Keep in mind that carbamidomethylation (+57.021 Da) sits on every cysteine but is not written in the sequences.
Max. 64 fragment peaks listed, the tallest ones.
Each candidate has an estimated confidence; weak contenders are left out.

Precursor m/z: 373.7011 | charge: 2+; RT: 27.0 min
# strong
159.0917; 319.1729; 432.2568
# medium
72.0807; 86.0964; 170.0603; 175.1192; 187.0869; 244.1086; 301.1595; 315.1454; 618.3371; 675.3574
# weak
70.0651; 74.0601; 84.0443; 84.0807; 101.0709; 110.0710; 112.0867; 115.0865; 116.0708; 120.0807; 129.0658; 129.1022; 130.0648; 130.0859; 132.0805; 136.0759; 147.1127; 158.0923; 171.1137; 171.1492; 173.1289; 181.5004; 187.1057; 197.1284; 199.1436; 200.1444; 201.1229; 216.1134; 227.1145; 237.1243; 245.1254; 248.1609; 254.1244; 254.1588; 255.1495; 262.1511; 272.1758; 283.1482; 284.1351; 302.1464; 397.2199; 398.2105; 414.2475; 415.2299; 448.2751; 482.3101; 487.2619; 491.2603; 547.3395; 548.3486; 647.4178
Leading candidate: AGWLGSR
Reliability: very strong
Competing matches: none
Mods: none
Bonds covered: 6 of 6
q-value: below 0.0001
Protein match: Transmembrane protein (TGME49_232260, A0A125YGI5)
Position in protein: 126-132
Taxon: Toxoplasma gondii
Assignments: 175.1192 (y1+); 262.1511 (y2+); 319.1729 (y3+); 432.2568 (y4+); 618.3371 (y5+); 675.3574 (y6+); 129.0658 (b2+); 315.1454 (b3+); 158.0923 (y1-NH3+); 245.1254 (y2-NH3+); 301.1595 (y3-H2O+); 302.1464 (y3-NH3+); 414.2475 (y4-H2O+); 415.2299 (y4-NH3+); 101.0709 (a2+); 171.1137 (internal LG); 216.1134 (internal GW-CO); 244.1086 (internal GW); 86.0964 (immonium L/I); 112.0867 (immonium R-NH3); 159.0917 (immonium W)

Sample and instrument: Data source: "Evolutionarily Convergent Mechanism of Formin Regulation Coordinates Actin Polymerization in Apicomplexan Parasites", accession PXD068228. Source organism: Toxoplasma gondii ME49. Sample details: strain: ME49; extract: in-gel tryptic digest. Proteins were digested with trypsin. Which instrument? Orbitrap Eclipse.